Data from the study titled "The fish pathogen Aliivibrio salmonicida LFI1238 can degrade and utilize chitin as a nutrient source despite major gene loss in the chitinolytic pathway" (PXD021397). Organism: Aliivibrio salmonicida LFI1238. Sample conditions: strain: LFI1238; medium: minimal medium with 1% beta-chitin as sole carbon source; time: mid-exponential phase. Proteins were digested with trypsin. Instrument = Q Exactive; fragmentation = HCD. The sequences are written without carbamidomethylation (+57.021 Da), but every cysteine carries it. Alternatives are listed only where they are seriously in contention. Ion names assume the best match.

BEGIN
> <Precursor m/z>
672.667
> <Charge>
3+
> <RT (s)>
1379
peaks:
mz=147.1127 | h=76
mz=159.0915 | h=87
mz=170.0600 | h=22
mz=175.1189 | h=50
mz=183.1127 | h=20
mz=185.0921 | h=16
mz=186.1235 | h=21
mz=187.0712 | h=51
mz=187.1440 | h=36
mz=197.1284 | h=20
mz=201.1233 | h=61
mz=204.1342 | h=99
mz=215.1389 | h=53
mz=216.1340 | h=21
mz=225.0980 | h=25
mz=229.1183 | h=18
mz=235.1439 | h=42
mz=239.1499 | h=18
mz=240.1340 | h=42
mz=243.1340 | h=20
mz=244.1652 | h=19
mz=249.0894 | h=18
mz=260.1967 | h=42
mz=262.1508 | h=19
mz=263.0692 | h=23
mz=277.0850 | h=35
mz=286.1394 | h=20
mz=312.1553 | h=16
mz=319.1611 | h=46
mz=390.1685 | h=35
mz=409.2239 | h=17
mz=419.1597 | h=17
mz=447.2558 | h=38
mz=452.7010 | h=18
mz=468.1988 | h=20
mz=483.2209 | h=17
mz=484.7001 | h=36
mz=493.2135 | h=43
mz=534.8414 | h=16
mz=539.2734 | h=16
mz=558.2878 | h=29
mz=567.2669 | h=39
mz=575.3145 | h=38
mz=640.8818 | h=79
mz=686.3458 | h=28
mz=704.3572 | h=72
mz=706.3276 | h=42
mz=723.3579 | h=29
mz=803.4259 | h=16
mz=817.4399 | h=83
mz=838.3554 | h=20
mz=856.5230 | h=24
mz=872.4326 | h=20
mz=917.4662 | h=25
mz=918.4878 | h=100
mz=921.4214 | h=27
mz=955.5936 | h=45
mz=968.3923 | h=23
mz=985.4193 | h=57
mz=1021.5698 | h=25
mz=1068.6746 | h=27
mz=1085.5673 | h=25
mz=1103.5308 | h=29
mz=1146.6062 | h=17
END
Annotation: 918.4878: y8; 204.1342: y2; 159.0915: immonium W; 817.4399: y7; 147.1127: y1; 704.3572: y6; 201.1233: int(DL-CO); 985.4193: b9; 215.1389: int(LT); 319.1611: y3; 493.2135: b9²⁺; 567.2669: b5; 447.2558: y4; 575.3145: y5; 187.1440: int(LT-CO); 558.2878: y5-NH3; 723.3579: b7; 686.3458: y6-H2O; 921.4214: b9-CH4SO; 225.0980: int(SH); 263.0692: int(M(ox)D); 186.1235: y2-H2O; 243.1340: int(LE); 468.1988: b4; 197.1284: int(LT-H2O); 229.1183: int(DL); 419.1597: int(GVM(ox)D); 409.2239: y7²⁺; 1146.6062: y10; 539.2734: a5
Best hit: WGSHVGVM(ox)DLTLEQKDGK [0.99]
Modifications: oxidation on M8 | Formula: C87H138N24O29S | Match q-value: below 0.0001 | Source protein: 2',3'-cyclic-nucleotide 2'-phosphodiesterase/3'-nucleotidase (cpdB, B6ELP1) | Residues: 304-321 | Species: Aliivibrio salmonicida | Precursor neutral mass: 2014.979 Da | Stretches of unproven order: W1-H4, G6-V7